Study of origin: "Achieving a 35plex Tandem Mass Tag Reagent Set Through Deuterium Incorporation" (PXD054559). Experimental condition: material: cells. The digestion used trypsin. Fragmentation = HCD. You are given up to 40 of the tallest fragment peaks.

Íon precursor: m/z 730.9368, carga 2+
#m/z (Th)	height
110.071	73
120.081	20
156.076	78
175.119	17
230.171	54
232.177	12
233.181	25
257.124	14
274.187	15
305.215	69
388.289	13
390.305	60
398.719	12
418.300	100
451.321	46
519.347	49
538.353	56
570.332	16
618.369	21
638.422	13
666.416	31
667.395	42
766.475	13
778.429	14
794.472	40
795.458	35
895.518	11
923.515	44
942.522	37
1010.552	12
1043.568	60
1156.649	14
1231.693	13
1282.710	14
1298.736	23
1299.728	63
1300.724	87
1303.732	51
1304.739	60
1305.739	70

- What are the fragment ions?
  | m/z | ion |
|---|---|
| 451.321 | y1 |
| 538.353 | y2 |
| 667.395 | y3 |
| 795.458 | y4 |
| 942.522 | y5 |
| 1043.568 | y6 |
| 418.300 | b1 |
| 519.347 | b2 |
| 666.416 | b3 |
| 794.472 | b4 |
| 923.515 | b5 |
| 1010.552 | b6 |
| 778.429 | y4-NH3 |
| 390.305 | a1 |
| 638.422 | a3 |
| 766.475 | a4 |
| 895.518 | a5 |
| 120.081 | imm F |
| 305.215 | cleaved tag |

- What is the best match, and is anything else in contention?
  [+304.2071]-ITFQESK[+304.2071] - 0.99

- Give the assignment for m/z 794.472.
  m/z 794.472 is identified as b4, representing the first 4 residues (ITFQ), charge 1+.

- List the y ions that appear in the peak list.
  y1, y2, y3, y4, y5 and y6.

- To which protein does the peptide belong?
  Omega-amidase NIT2 (NIT2, Q9NQR4), residues 124 to 130.

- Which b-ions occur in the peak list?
  b1, b2, b3, b4, b5 and b6.